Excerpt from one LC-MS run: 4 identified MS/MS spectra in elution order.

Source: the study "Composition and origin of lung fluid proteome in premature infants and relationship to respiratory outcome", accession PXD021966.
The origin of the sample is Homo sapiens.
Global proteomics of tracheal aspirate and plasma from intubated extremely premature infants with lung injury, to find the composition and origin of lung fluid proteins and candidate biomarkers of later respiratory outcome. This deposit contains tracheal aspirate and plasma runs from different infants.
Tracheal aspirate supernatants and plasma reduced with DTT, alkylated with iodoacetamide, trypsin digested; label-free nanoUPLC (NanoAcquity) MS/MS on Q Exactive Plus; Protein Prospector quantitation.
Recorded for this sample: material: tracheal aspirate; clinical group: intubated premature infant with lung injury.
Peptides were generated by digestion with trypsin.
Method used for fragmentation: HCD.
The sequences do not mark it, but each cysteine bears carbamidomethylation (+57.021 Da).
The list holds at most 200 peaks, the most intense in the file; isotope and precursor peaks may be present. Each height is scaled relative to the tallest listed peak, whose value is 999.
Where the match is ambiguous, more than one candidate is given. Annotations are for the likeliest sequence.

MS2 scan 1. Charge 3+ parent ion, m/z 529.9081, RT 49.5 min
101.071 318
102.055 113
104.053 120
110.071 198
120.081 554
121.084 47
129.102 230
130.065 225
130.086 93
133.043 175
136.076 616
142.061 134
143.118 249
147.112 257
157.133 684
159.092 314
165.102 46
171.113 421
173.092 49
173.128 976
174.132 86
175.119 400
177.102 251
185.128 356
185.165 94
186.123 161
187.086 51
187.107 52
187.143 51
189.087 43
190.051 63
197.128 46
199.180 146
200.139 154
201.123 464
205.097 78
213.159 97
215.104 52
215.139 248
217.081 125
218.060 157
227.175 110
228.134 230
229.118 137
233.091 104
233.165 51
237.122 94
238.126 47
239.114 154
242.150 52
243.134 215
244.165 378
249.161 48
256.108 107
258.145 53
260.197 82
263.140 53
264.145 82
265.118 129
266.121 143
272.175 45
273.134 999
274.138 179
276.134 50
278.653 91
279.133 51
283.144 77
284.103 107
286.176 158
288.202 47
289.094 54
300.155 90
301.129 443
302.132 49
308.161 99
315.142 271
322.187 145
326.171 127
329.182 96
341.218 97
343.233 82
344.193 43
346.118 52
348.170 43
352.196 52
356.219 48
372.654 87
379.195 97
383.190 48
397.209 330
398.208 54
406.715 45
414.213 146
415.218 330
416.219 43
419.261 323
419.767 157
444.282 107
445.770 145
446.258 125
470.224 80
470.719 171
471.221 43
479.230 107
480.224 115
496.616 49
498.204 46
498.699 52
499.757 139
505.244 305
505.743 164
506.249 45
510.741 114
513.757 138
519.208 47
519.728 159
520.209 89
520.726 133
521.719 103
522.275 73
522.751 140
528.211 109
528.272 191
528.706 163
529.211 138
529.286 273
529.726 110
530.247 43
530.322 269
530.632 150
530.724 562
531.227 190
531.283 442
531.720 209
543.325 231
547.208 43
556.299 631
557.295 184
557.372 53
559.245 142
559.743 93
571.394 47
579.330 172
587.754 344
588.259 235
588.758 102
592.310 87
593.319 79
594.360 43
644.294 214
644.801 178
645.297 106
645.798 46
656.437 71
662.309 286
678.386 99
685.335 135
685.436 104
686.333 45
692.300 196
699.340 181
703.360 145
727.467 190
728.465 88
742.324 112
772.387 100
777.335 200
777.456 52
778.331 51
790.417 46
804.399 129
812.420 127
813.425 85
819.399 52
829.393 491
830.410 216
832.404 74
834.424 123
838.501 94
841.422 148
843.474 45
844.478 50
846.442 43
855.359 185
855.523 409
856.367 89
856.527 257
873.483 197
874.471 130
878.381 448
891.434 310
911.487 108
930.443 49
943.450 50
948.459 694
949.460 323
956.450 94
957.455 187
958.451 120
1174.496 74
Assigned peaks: a2 at 273.134, y4 at 556.299, Imm-F at 120.081, y7 at 829.393, b2 at 301.129, y1 at 175.119, y10^2 at 587.754, Imm-Q at 101.071, Imm-W at 159.092, y10^2 iso1 at 588.259, y11^2 at 644.294, Imm-H at 110.071, y8 at 957.455, a2 iso1 at 274.138, y11^2 iso1 at 644.801, Imm-C(cam) at 133.043, y8-NH3^2 at 470.719, b3 at 414.213, y2 at 322.187, y9^2 at 559.245, y5 at 685.335, y8 iso1 at 958.451, Imm-E at 102.055, b2-NH3 at 284.103, y8^2 at 479.230, y11^2 iso2 at 645.297, y10^2 iso2 at 588.758, y9^2 iso1 at 559.743, y4^2 at 278.653, y8-H2O^2 at 470.224, y10 at 1174.496, internal GCQ at 346.118, b2 iso1 at 302.132, Imm-F iso1 at 121.084, y11^2 iso3 at 645.798, y5 iso1 at 686.333, y8-NH3^2 iso1 at 471.221
Candidate: NWIGCQGSEPHFR, probability 99%
Precursor error: -1.5 ppm

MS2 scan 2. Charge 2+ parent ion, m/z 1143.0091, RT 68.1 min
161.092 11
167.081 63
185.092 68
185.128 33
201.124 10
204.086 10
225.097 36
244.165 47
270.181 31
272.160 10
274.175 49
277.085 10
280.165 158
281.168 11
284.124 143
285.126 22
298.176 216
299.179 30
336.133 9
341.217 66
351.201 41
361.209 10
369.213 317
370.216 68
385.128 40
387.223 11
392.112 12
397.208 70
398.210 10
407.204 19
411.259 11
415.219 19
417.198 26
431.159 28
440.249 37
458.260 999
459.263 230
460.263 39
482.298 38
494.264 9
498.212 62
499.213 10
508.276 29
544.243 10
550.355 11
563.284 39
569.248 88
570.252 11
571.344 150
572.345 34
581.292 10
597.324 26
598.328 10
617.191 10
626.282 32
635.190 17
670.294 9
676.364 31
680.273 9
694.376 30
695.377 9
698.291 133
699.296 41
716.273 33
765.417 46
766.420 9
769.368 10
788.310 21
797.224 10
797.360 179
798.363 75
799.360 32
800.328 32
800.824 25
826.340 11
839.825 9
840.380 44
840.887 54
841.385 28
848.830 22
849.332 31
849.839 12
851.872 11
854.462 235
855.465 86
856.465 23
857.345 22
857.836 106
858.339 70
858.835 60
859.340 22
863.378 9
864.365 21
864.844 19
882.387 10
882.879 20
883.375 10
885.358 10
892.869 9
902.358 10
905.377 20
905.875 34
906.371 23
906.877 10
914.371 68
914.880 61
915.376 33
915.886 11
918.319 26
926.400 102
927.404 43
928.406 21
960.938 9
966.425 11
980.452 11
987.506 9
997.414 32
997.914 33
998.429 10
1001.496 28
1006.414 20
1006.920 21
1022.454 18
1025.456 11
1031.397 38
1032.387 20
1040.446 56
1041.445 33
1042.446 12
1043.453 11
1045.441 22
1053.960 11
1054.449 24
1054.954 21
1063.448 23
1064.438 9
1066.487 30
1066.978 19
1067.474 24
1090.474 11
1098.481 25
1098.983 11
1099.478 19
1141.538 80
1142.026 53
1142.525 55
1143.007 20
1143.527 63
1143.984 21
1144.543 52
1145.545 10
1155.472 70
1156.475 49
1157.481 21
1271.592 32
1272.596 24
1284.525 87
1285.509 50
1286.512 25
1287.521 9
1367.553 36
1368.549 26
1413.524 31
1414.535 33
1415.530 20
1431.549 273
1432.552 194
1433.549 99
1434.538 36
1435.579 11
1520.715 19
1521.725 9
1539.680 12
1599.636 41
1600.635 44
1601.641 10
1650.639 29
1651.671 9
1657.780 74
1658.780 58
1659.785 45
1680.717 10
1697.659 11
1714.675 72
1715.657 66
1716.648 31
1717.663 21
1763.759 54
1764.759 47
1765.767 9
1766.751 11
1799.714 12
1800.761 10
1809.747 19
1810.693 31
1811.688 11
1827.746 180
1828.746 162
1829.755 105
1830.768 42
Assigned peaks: y5 at 458.260, internal PSLA at 369.213, b12 at 1431.549, y9 at 854.462, y5 iso1 at 459.263, internal LPS at 298.176, b12 iso1 at 1432.552, b16 at 1827.746, b7 at 797.360, b16 iso1 at 1828.746, internal LPS-H2O at 280.165, y6 at 571.344, internal PAD at 284.124, b6 at 698.291, b15^2 at 857.836, b16 iso2 at 1829.755, b8 at 926.400, b12 iso2 at 1433.549, b5 at 569.248, b11 at 1284.525, y9 iso1 at 855.465, b7 iso1 at 798.363, b15 at 1714.675, b15^2 iso1 at 858.339, b10 at 1155.472, internal PADL at 397.208, internal PS at 185.092, b16^2 at 914.371, internal PSLA iso1 at 370.216, internal PS-H2O at 167.081, b4 at 498.212, b16^2 iso1 at 914.880, b15^2 iso2 at 858.835, b9 at 1040.446, b16-CH4SO at 1763.759, b10 iso1 at 1156.475, y3 at 274.175, b16-CH4SO iso1 at 1764.759, b14 iso1 at 1600.635, b8 iso1 at 927.404, b16 iso3 at 1830.768, b14 at 1599.636, b6 iso1 at 699.296, b3 at 385.128, y5 iso2 at 460.263, y5-H2O at 440.249, b2 at 225.097, b12-CH4SO at 1367.553, b16-H2O^2 iso1 at 905.875, y6 iso1 at 572.345, b12^2 at 716.273, b9 iso1 at 1041.445, internal IA at 185.128, b18-H2O^2 iso1 at 997.914, b16^2 iso2 at 915.376, b7 iso2 at 799.360, b18-H2O^2 at 997.414, b14^2 at 800.328, b15-H2O^2 iso1 at 849.332, internal LPS iso1 at 299.179, internal M(+15.99)PAD at 431.159, y10 at 1001.496, b12-CH4SO iso1 at 1368.549, b20^2 at 1098.481, b14^2 iso1 at 800.824, b19-NH3^2 at 1054.449, y9 iso2 at 856.465, b16-H2O^2 iso2 at 906.371, internal PAD iso1 at 285.126, b15^2 iso3 at 859.340, b15-H2O^2 at 848.830, b10 iso2 at 1157.481, b18^2 iso1 at 1006.920, b19-NH3^2 iso1 at 1054.954, b8 iso2 at 928.406, b18^2 at 1006.414, b16-H2O^2 at 905.377, precursor^2 at 1143.007, b20^2 iso2 at 1099.478, b16-H2O at 1809.747, internal DEM(+15.99) at 392.112, b9 iso2 at 1042.446, b15-H2O^2 iso2 at 849.839, b5 iso1 at 570.252, internal LPS-H2O iso1 at 281.168, y20-H2O^2 at 1090.474, b19-H2O^2 at 1053.960, b16^2 iso3 at 915.886, y2 at 161.092, internal LPSL at 411.259, b9 iso3 at 1043.453, b20^2 iso1 at 1098.983, internal SLA at 272.160, internal EM(+15.99) at 277.085, internal SL at 201.124, internal PADLPS at 581.292, y4 at 361.209, b4 iso1 at 499.213, b16-H2O^2 iso3 at 906.877, b14 iso2 at 1601.641, internal PADL iso1 at 398.210, a7 at 769.368, a6 at 670.294, internal PADLP at 494.264, b16-CH4SO iso2 at 1765.767
Candidate: SHCIAEVENDEM(+15.99)PADLPSLAA, probability 99%
Precursor error: +2.1 ppm

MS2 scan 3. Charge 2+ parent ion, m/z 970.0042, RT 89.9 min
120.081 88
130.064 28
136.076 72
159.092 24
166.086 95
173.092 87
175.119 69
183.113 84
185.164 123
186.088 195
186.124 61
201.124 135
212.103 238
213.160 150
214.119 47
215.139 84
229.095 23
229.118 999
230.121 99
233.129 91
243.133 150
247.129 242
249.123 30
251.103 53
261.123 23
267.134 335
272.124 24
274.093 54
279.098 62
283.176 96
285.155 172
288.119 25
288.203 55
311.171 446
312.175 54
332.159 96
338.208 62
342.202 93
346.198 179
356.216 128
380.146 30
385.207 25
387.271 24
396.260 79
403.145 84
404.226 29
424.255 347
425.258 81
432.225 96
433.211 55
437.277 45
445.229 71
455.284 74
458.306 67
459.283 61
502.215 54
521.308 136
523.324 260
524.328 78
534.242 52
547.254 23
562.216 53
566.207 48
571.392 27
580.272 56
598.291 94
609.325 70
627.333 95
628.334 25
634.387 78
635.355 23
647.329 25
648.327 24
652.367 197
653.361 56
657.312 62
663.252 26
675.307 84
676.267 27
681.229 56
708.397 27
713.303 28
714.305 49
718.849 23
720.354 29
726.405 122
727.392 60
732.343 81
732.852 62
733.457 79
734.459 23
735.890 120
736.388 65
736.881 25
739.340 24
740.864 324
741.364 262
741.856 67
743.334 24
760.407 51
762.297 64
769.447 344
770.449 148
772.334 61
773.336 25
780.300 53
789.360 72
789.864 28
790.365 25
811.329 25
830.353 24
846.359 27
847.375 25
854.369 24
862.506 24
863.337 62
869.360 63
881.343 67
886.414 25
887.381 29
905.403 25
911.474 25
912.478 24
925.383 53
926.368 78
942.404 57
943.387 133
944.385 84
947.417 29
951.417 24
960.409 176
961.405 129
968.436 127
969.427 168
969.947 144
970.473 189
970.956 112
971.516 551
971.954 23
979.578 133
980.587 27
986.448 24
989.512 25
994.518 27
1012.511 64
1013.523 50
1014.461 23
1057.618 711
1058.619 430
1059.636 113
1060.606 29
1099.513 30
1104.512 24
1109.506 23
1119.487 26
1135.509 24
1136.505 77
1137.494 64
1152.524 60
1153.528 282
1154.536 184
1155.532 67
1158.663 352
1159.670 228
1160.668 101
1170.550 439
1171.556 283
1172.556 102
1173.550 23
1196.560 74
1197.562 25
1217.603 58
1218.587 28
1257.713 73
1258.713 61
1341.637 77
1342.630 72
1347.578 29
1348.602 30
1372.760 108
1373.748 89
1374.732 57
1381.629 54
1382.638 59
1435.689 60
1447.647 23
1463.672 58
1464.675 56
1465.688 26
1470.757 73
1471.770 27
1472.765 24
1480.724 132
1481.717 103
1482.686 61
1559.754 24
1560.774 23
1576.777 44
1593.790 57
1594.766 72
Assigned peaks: y2-H2O at 229.118, internal PNV at 311.171, b11 at 1170.550, internal LPNV at 424.255, y7 at 769.447, b11 iso1 at 1171.556, b11-NH3 at 1153.528, internal PNVIV at 523.324, y2 at 247.129, internal PNVIVE at 652.367, b2 at 186.088, b11-NH3 iso1 at 1154.536, y3 at 346.198, b9 at 960.409, b3 at 285.155, y7 iso1 at 770.449, internal PLPNV at 521.308, y9 at 979.578, b9-NH3 at 943.387, b14 at 1480.724, b9 iso1 at 961.405, b14 iso1 at 1481.717, b11 iso2 at 1172.556, y2-H2O iso1 at 230.121, b4 at 432.225, internal IVE at 342.202, Imm-F at 120.081, b6 at 675.307, b9-NH3 iso1 at 944.385, internal LPNV iso1 at 425.258, internal PNVIV iso1 at 524.328, internal PLPNVI at 634.387, b7 at 789.360, b11-NH3 iso2 at 1155.532, b6-H2O at 657.312, y4 at 459.283, b7-NH3 at 772.334, b11-H2O at 1152.524, b13 iso1 at 1382.638, b14-NH3 at 1463.672, y13-H2O at 1374.732, b15 at 1593.790, b9-H2O at 942.404, b14-NH3 iso1 at 1464.675, b13 at 1381.629, internal PNV iso1 at 312.175, b15-NH3 at 1576.777, a4 at 404.226, b8 at 846.359, y9 iso1 at 980.587, b14-NH3 iso2 at 1465.688, b7-NH3 iso1 at 773.336, b7 iso1 at 790.365, b11 iso3 at 1173.550, b5 at 547.254
Candidate: GQVFDQNGNPLPNVIVEV, probability 99%
Precursor error: +4.7 ppm

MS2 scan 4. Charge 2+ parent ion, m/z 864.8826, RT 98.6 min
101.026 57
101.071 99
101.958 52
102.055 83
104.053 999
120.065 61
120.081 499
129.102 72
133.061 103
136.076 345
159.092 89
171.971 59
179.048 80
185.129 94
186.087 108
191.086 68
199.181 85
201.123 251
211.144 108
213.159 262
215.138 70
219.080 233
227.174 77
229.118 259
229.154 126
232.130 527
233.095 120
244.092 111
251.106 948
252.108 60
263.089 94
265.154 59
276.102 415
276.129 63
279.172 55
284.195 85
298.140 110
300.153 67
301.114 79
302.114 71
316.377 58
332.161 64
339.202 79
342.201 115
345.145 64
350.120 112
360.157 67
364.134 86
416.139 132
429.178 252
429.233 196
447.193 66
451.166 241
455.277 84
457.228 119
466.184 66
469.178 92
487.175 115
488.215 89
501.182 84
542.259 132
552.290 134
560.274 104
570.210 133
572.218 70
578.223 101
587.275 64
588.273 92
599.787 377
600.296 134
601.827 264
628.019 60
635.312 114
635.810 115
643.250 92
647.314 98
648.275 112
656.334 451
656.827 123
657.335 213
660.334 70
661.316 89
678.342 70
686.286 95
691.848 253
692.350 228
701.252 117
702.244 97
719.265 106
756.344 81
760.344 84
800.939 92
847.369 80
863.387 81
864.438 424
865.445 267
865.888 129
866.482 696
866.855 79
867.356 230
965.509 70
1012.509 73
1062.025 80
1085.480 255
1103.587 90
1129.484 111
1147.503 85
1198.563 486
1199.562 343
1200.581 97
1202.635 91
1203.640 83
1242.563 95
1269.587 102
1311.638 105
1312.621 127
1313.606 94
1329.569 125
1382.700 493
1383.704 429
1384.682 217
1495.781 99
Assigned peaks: Imm-M at 104.053, y2 at 251.106, y4-H2O at 451.166, internal SILD at 429.233, b6-H2O at 570.210, b4 at 416.139, y2-H2O at 233.095, b7-H2O at 701.252, b5 at 487.175, internal ILD at 342.201, internal SMM at 350.120, b11-H2O at 1129.484, b7 at 719.265, Imm-Q at 101.071, b7-NH3 at 702.244, y11 at 1242.563, y12 at 1313.606, y4 at 469.178, y3-H2O at 364.134, b11 at 1147.503, y1-H2O at 102.055, b3 at 301.114, internal DISM at 447.193, internal MSI at 332.161, y1 at 120.065, y2 iso1 at 252.108
Candidate: GDQDATMSILDISMMT, probability 90%
Precursor error: +5.2 ppm